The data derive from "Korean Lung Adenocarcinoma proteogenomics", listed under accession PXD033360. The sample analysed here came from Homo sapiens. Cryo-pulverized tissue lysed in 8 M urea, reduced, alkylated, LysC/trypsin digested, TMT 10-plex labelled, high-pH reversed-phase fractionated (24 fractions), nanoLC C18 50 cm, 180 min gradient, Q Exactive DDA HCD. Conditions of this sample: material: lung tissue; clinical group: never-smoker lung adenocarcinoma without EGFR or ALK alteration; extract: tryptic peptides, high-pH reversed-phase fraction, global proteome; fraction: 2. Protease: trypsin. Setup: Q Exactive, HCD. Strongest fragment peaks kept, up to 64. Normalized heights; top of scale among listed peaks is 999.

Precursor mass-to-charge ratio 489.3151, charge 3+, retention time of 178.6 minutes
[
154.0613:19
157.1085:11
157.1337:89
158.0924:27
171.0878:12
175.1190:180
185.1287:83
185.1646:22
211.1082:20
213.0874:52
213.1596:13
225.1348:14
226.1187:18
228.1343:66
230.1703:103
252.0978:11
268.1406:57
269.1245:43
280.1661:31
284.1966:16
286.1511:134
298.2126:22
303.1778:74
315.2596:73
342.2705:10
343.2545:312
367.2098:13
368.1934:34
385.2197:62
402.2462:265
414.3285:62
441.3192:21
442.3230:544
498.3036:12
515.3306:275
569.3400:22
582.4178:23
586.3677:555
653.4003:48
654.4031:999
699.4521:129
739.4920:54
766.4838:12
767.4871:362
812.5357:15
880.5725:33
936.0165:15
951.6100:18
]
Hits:
1. (tmt)-LVPDLLAIVQR, probability 99%
Theoretical neutral mass: 1464.9231 Da; Precursor mass error: +0.3 ppm; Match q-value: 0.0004; Protein: HEAT repeat-containing protein 1 (HEATR1, Q9H583); Protein positions: 1644-1654; Neutral mass: 1464.923 Da
Assignments: y1 at 175.1190, y2 at 303.1778, y3 at 402.2462, y4 at 515.3306, y5 at 586.3677, y6 at 699.4521, y7 at 812.5357, b1 at 343.2545, b2 at 442.3230, b4 at 654.4031, b5 at 767.4871, b6 at 880.5725, b7 at 951.6100, y1-H2O at 157.1085, y1-NH3 at 158.0924, y2-NH3 at 286.1511, y3-NH3 at 385.2197, y4-NH3 at 498.3036, y5-NH3 at 569.3400, a1 at 315.2596, a2 at 414.3285, a5 at 739.4920, int(LA-CO) at 157.1337, int(LA) at 185.1287, int(IV-CO) at 185.1646, int(PD) at 213.0874, int(IV) at 213.1596, int(VQ) at 228.1343, int(AIV) at 284.1966, int(LLA) at 298.2126, tag ion at 230.1703